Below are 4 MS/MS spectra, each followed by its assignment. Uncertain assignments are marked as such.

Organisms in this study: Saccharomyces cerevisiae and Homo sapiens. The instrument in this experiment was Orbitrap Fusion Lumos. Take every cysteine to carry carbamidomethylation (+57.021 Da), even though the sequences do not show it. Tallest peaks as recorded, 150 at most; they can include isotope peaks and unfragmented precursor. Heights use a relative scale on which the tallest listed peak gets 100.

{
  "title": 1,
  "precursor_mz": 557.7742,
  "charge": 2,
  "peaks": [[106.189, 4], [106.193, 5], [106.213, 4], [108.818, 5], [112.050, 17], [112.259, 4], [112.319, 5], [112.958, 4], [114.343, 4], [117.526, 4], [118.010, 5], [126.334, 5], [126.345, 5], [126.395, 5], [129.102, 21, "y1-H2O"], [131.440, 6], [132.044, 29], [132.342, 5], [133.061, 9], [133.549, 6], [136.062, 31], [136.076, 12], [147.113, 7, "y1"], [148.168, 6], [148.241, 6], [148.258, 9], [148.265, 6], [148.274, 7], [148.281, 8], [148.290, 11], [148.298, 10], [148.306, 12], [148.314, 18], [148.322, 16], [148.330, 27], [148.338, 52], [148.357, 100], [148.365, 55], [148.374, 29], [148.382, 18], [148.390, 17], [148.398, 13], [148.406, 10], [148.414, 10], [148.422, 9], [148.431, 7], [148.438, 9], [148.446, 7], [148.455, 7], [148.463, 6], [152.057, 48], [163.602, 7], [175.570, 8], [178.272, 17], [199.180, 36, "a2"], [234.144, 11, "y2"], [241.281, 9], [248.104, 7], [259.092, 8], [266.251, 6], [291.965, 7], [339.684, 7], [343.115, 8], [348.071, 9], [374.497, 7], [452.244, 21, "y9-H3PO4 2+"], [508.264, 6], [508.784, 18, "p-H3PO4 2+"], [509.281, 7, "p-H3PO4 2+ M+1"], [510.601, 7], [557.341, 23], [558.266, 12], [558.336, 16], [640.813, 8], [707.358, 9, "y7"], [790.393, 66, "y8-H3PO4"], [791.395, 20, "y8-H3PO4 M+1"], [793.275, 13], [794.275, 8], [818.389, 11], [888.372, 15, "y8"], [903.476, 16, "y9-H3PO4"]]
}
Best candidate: IIT[Phospho]SDATVSK, 0.85; else IITS[Phospho]DATVSK, 0.05
Mods: phosphorylation on T3
Intensity explained: 21%

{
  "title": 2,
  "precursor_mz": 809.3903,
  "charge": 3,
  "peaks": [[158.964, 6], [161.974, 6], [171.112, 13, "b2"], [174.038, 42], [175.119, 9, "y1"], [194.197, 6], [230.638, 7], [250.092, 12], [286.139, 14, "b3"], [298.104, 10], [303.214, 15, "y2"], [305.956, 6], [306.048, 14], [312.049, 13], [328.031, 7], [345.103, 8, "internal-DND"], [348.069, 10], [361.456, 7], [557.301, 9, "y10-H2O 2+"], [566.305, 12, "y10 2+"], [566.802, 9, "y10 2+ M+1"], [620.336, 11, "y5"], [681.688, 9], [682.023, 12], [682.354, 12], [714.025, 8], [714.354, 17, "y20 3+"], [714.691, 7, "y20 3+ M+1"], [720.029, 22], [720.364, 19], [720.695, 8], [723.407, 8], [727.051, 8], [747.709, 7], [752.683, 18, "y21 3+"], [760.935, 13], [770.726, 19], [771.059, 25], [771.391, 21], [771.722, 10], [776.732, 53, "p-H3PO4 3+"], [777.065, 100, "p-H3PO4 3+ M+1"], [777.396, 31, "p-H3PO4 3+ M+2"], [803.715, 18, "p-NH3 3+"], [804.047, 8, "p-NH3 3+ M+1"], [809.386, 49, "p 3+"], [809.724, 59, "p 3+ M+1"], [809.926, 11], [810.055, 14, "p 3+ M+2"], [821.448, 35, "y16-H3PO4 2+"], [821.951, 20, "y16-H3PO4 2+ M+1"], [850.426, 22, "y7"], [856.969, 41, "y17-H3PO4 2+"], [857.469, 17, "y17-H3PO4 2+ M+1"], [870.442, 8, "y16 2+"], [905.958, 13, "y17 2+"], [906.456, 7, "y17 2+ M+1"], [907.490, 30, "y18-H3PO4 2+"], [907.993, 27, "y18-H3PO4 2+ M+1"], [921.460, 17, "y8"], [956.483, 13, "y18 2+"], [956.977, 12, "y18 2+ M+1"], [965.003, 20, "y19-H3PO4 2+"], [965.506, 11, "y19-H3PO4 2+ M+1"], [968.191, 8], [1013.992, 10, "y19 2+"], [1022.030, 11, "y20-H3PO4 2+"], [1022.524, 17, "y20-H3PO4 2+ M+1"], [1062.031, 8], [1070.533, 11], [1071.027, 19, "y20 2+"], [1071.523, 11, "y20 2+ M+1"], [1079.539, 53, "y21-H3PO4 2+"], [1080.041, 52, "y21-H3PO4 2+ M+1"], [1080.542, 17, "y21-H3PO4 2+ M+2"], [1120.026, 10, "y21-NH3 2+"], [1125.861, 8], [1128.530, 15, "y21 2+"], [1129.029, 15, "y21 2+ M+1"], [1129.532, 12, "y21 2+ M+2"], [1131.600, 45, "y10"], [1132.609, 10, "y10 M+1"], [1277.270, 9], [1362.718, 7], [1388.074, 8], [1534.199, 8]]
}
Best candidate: AVDNDTAGS[Phospho]AGKKPLATESTEKR, 0.99
Mods: phosphorylation on S9
Intensity explained: 71%

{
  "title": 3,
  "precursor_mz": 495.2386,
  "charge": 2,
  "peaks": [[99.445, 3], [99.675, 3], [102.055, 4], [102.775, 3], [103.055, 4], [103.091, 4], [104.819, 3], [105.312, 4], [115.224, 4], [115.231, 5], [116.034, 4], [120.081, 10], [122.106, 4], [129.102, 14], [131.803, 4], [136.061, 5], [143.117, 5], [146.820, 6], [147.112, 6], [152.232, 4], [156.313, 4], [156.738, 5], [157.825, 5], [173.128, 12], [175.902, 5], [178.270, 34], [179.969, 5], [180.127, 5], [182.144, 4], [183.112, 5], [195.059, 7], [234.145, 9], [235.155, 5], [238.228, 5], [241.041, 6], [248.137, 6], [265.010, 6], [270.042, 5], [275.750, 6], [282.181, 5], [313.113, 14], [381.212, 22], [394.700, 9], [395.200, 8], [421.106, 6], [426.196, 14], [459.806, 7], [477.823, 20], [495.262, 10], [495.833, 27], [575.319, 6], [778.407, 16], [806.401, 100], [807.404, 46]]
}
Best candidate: not identified

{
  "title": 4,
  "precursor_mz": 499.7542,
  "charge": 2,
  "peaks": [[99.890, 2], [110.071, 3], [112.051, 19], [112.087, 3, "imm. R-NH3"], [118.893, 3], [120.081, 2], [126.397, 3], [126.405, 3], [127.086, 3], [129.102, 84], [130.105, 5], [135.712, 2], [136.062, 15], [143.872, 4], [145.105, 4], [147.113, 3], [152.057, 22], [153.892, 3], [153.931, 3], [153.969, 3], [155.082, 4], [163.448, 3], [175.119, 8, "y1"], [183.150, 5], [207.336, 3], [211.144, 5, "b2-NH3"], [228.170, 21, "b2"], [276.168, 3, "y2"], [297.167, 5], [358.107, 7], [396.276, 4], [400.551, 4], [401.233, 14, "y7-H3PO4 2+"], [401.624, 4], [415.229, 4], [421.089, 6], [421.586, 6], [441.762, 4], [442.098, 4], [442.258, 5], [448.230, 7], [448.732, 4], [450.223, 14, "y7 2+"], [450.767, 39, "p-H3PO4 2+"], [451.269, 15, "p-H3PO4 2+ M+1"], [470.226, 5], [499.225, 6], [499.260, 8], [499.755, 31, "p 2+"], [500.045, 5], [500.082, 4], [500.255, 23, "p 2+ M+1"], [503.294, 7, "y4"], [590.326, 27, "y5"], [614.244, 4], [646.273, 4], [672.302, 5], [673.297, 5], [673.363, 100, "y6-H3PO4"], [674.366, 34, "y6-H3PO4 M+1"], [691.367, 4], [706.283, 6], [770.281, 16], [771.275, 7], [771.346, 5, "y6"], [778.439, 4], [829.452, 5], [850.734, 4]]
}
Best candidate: VKT[Phospho]SNLTR, 0.98
Mods: phosphorylation on T3
Intensity explained: 49%